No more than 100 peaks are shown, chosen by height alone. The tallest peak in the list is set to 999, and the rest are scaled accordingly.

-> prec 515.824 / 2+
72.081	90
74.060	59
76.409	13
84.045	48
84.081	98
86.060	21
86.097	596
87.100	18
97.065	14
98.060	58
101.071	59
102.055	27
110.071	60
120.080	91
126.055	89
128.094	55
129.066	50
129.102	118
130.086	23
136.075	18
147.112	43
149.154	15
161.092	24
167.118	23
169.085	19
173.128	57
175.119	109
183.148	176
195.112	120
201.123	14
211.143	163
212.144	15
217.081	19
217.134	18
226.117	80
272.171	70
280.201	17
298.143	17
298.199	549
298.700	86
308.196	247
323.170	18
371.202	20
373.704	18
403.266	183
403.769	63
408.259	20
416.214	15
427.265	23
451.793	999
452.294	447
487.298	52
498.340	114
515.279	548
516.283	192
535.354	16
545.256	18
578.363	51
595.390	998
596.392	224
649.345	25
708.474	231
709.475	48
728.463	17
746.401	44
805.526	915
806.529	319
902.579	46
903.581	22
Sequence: GAPPLPPILR
Probability correct: 99%
Modified residues: none
Formula: C49H83N13O11
Intensity explained: 76%
Bonds covered: 6 of 9
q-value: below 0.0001
Residues the ladder does not order: G1-A2, P7-L9
Assignments: y8 2+ 451.79; y5 595.39; y7 805.53; imm L/I 86.10; y5 2+ 298.20; y8 2+ M+1 452.29; y7 M+1 806.53; int(PPL) 308.20; y6 708.47; y5 M+1 596.39; y7 2+ 403.27; int(PL-CO) 183.15; int(PL) 211.14; int(PP) 195.11; y4 498.34; y1 175.12; y5 2+ M+1 298.70; b3 226.12; y7 2+ M+1 403.77; a2 101.07; y5-NH3 578.36; b2 129.07; y6 M+1 709.48; y8 902.58; int(PP-CO) 167.12; y8 M+1 903.58; imm L/I M+1 87.10; b4 323.17

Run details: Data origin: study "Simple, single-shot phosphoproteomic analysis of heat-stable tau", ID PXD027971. The study covers Macaca mulatta and Rattus norvegicus. Experimental condition: material: dorsolateral prefrontal cortex; time: 15.5 years of age; age group: young; extract: heat-stable fraction, total lysate (unenriched). Digestion enzyme: trypsin. MS used: Q Exactive.